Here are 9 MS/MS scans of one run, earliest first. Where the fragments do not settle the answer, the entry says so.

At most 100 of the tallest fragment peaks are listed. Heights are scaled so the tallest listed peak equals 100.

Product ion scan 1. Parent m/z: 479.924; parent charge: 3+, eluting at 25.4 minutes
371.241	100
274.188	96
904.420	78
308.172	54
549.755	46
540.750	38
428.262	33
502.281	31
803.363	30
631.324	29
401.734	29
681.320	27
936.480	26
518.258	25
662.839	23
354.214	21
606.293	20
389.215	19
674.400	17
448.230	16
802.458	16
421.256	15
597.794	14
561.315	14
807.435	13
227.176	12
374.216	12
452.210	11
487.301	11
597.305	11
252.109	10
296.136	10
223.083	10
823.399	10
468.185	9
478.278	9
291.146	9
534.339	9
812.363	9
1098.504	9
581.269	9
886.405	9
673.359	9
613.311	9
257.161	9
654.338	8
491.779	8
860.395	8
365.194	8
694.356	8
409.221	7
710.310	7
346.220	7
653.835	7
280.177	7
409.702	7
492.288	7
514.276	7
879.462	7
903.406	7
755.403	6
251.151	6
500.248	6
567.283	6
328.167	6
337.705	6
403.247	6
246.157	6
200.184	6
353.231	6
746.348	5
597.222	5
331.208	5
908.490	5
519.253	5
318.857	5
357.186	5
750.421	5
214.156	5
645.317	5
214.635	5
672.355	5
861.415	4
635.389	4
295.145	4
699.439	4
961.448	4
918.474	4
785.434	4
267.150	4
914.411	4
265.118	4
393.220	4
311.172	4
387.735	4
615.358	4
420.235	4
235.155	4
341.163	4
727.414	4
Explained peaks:
ion	m/z
y2+	274.188
y3+	371.241
y4+	502.281
y5+	631.324
y6+	746.348
y8+	904.420
y9+	1098.504
y9++	549.755
y10++	606.293
y11++	662.839
b2+	227.176
b4+	534.339
b5+	635.389
b7+	807.435
b8+	936.480
y2-NH3+	257.161
y3-H2O+	353.231
y3-NH3+	354.214
y5-H2O+	613.311
y8-H2O+	886.405
y9-H2O++	540.750
y11-H2O++	653.835
b6-H2O+	674.400
b6-H2O++	337.705
b8-H2O+	918.474
a8+	908.490
int(LH(cam)-CO)	280.177
int(H(cam)T)	296.136
int(LH(cam))	308.172
int(MPV)	328.167
int(LH(cam)T)	409.221
int(LLH(cam))	421.256
int(H(cam)TGD)	468.185
y11-H2O++ 13C	654.338
Interpretation: ILLH(cam)TGDEMPVR (confidence 0.75)

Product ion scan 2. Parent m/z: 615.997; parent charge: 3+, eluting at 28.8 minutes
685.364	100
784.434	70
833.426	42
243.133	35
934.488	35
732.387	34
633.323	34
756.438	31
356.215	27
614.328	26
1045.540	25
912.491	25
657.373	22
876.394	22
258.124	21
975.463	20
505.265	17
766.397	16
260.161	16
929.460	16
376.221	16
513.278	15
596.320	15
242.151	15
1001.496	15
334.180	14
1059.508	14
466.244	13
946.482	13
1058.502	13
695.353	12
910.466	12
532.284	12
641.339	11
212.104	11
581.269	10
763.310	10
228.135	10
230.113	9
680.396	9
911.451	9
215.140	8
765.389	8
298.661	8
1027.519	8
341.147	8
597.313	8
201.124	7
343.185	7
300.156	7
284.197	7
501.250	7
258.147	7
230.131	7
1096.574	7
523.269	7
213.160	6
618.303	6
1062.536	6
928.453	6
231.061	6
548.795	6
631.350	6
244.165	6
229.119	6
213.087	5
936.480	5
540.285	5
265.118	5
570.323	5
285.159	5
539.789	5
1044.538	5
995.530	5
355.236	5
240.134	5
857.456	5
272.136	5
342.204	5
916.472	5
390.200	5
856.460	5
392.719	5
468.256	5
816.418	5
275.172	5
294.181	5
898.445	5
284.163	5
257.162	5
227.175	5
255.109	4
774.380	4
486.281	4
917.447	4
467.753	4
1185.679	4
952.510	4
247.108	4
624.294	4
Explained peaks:
ion	m/z
y2+	275.172
y3+	376.221
y4+	505.265
y5+	633.323
y6+	732.387
y7+	833.426
y8+	934.488
y8++	467.753
y9+	1062.536
b2+	272.136
b4+	513.278
b5+	614.328
b6+	685.364
b6++	343.185
b7+	784.434
b7++	392.719
b8+	912.491
y2-H2O+	257.162
y2-NH3+	258.147
y7-NH3+	816.418
y8-H2O+	916.472
y8-NH3+	917.447
y9-H2O+	1044.538
y9-NH3++	523.269
y15-NH3++	857.456
b2-NH3+	255.109
b5-H2O+	596.320
b5-H2O++	298.661
b6-H2O++	334.180
b9-H2O+	995.530
b10-H2O+	1096.574
b10-H2O++	548.795
a6+	657.373
a7+	756.438
int(TV)	201.124
int(QT-H2O)	212.104
int(VQ)	228.135
int(QT)	230.113
int(LQ)	242.151
y8++ 13C	468.256
Interpretation: DRLQTAVQTTVQETQK (confidence 0.75)

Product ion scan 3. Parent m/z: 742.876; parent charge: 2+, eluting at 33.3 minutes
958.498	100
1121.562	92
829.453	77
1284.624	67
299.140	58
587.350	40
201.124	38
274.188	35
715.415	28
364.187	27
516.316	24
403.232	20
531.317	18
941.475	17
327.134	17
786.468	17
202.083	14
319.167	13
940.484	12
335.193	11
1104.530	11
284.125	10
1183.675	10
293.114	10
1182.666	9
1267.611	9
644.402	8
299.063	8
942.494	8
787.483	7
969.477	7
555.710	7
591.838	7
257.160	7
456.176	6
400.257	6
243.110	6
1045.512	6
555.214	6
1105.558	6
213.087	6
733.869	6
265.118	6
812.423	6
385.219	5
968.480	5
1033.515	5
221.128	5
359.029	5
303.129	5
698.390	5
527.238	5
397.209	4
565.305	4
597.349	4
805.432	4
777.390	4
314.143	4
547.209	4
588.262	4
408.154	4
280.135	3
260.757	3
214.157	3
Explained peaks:
ion	m/z
y2+	274.188
y3+	403.232
y4+	516.316
y5+	587.350
y6+	715.415
y7+	829.453
y8+	958.498
y9+	1121.562
y10+	1284.624
b2+	201.124
b3+	364.187
y2-NH3+	257.160
y3-H2O+	385.219
y6-NH3+	698.390
y7-NH3+	812.423
y8-H2O+	940.484
y8-NH3+	941.475
y9-NH3+	1104.530
parent-H2O++	733.869
int(NQ)	243.110
int(YE-CO)	265.118
int(YE)	293.114
int(YY-CO)	299.140
int(YY)	327.134
int(YYE)	456.176
Interpretation: SIYYENQALEVR (confidence 0.99)
Elemental formula: C66H101N17O22

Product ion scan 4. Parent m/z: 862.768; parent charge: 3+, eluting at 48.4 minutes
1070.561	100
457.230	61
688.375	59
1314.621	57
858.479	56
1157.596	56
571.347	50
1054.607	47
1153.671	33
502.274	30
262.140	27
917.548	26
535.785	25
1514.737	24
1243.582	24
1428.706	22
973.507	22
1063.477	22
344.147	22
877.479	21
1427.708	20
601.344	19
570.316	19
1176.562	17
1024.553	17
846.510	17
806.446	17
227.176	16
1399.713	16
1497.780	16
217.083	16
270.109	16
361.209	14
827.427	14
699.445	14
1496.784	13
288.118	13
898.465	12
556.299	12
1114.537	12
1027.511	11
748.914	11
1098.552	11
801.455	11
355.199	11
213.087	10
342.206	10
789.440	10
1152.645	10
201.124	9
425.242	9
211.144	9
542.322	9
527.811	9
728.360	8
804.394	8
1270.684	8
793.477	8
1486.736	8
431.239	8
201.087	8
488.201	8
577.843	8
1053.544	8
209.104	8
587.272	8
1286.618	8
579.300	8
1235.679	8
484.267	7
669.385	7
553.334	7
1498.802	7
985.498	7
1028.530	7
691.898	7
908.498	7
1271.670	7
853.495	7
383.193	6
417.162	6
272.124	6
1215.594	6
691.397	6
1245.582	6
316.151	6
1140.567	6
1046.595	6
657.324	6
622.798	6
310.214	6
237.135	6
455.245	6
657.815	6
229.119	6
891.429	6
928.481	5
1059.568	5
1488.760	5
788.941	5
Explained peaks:
ion	m/z
y3+	431.239
y4+	502.274
y5+	601.344
y6+	688.375
y7+	801.455
y8+	858.479
y9+	973.507
y10+	1070.561
y10++	535.785
y11+	1157.596
y11++	579.300
y12+	1270.684
b2+	217.083
b3+	288.118
b4+	417.162
b5+	488.201
b6+	587.272
b9+	985.498
b10+	1114.537
b11+	1243.582
b12+	1314.621
b12++	657.815
b13+	1427.708
b14+	1514.737
y4-H2O+	484.267
y10-NH3+	1053.544
y11-NH3+	1140.567
b3-H2O+	270.109
a11+	1215.594
a12+	1286.618
a13+	1399.713
a14+	1486.736
int(AE)	201.087
int(IS)	201.124
int(PD)	213.087
int(AEA)	272.124
int(PDGL)	383.193
b13+ 13C	1428.706
Interpretation: TDAEAVLREEEAISPDGLSVAQQR at M+2 (confidence 0.99)
Elemental formula: C107H178N32O42 | Protein match: Heat shock protein 83 (LOC113513388, A0ABM3MGJ1) | Protein positions: 48-71 | Taxon: Galleria mellonella

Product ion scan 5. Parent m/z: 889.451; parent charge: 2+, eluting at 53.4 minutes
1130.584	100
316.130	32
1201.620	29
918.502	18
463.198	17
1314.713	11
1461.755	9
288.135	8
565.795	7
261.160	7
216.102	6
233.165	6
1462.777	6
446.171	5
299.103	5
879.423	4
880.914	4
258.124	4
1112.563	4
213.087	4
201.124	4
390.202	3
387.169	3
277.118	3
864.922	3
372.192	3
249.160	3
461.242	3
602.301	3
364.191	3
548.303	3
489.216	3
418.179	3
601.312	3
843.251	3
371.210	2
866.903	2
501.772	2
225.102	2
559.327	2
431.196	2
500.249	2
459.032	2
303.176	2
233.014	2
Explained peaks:
ion	m/z
y2+	303.176
y8+	918.502
y10+	1130.584
y10++	565.795
y11+	1201.620
y11++	601.312
y12+	1314.713
b2+	316.130
b3+	463.198
y10-H2O+	1112.563
a2+	288.135
int(TV)	201.124
int(PD)	213.087
int(FL-CO)	233.165
int(FL)	261.160
int(EF)	277.118
int(EFL-H2O)	372.192
int(EFL)	390.202
int(EFLA)	461.242
Interpretation: WEFLAPDSTNTVLQR at M+1 (confidence 0.90)
Elemental formula: C80H121N21O25 | Protein match: Hemicentin-1-like (LOC113512044, A0A6J1WK37) | Protein positions: 810-824 | Taxon: Galleria mellonella

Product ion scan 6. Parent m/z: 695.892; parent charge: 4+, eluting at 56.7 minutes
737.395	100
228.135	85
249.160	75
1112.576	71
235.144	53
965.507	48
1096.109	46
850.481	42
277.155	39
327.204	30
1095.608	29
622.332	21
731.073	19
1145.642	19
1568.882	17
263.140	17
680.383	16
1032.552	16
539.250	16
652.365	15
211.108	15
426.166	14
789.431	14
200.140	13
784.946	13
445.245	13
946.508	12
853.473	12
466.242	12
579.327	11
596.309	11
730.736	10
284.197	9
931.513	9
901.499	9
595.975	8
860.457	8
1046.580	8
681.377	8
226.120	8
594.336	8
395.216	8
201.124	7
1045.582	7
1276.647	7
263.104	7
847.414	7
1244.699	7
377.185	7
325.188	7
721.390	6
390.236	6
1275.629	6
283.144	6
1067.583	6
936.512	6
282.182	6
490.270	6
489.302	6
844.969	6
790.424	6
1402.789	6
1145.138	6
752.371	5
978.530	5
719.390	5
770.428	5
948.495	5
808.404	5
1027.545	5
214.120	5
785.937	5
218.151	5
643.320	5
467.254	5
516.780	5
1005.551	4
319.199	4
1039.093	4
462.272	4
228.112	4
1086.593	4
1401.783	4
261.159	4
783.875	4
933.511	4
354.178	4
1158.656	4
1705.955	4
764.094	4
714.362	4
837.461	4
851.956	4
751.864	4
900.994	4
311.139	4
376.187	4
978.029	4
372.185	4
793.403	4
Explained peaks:
ion	m/z
y2+	218.151
y3+	319.199
y4+	390.236
y5+	489.302
y6+	652.365
y7+	789.431
y7++	395.216
y8+	860.457
y9+	931.513
y10+	1032.552
y10++	516.780
y11+	1145.642
y12+	1244.699
y15+	1568.882
y15++	784.946
y16+	1705.955
y16++	853.473
y22++	1095.608
y22+++	730.736
y23++	1145.138
b2+	228.135
b3+	327.204
b4+	490.270
b22+++	764.094
y2-NH3+	201.124
y16-NH3++	844.969
y17-NH3++	901.499
y22-H2O++	1086.593
b2-NH3+	211.108
a2+	200.140
a4+	462.272
int(VGG)	214.120
int(PQV)	325.188
int(NVY)	377.185
y22+++ 13C	731.073
y22++ 13C	1096.109
Interpretation: LNVYVGGGSLIHPQVVLTAAHYVATAK at M+2 (confidence 0.99)
Elemental formula: C128H204N34O35 | Protein match: Phenoloxidase-activating factor 2 (LOC113510063, A0A6J1W8N1) | Protein positions: 71-97 | Taxon: Galleria mellonella

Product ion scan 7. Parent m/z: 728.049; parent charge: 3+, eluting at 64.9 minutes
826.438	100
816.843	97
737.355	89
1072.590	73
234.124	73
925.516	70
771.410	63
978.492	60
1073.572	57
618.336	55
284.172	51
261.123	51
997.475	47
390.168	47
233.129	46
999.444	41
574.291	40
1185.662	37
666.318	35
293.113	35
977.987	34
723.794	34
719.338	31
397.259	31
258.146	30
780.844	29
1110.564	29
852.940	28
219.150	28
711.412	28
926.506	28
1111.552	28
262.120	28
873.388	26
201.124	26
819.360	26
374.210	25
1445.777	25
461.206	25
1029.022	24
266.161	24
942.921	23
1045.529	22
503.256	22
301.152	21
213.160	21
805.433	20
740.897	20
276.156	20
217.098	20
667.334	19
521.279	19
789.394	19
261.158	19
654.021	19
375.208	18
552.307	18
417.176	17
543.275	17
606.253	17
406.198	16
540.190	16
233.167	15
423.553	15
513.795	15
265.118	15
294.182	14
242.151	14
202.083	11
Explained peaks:
ion	m/z
y2+	284.172
y3+	397.259
y6+	711.412
y7+	826.438
y8+	925.516
y9+	1072.590
y10+	1185.662
y12+	1445.777
b4+	461.206
b5+	574.291
b6+	737.355
b8+	997.475
b9+	1110.564
y2-H2O+	266.161
y14-NH3++	852.940
b6-H2O+	719.338
int(IYP)	374.210
int(PYE)	390.168
int(YEI)	406.198
int(PYEI)	503.256
int(PYLF)	521.279
int(PYEIY)	666.318
Interpretation: APYEIYPYLFVDSNILHK (confidence 0.98)
Elemental formula: C106H152N22O28 | Protein match: Basic juvenile hormone-suppressible protein 1 (LOC113509921, A0A6J1WF64) | Protein positions: 168-185 | Taxon: Galleria mellonella

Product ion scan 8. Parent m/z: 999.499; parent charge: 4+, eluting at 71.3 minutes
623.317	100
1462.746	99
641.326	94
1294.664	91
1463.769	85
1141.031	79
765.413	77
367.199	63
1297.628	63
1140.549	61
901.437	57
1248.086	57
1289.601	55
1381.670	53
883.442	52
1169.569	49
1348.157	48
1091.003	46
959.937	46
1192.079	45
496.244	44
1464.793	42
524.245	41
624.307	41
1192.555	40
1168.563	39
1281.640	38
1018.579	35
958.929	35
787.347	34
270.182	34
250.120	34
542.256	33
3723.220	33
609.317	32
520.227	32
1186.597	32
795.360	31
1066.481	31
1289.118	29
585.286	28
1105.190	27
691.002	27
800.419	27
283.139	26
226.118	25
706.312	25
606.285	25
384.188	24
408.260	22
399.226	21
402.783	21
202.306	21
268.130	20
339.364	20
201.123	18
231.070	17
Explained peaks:
ion	m/z
y3+	367.199
y4+	496.244
y5+	609.317
y7+	765.413
y12+	1294.664
y14+	1462.746
y15++	800.419
y19++	1091.003
y20++	1140.549
y22++	1248.086
y23++	1297.628
b3+	283.139
b4+	384.188
b6+	542.256
b7+	641.326
b9+	901.437
b12+	1186.597
y23-NH3++	1289.118
b6-H2O+	524.245
b7-H2O+	623.317
b7-NH3+	624.307
b9-H2O+	883.442
b12-H2O+	1168.563
b12-NH3+	1169.569
b13-H2O+	1281.640
int(TV)	201.123
int(PQ)	226.118
int(GVI)	270.182
int(PTSI)	399.226
Interpretation: GPQTGTVPYPTSIVVNTVEYC(cam)EHPAPGFLDGVIEGYK at M+3 (confidence 0.90)
Elemental formula: C181H271N43O57S | Protein match: Chymotrypsin-C-like (LOC113512770, A0ABM3MEE9) | Protein positions: 121-157 | Taxon: Galleria mellonella

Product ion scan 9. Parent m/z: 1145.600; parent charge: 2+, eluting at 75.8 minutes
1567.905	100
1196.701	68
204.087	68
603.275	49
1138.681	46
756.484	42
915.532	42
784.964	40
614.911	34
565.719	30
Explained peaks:
ion	m/z
y7+	756.484
y10+	1138.681
y14+	1567.905
Interpretation: DAWAYDPFKGPWVLQVAGLR at M+1 (confidence 0.60)

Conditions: Origin (species): Galleria mellonella. For digestion, trypsin was used. Measurements were performed with Q Exactive HF as the instrument.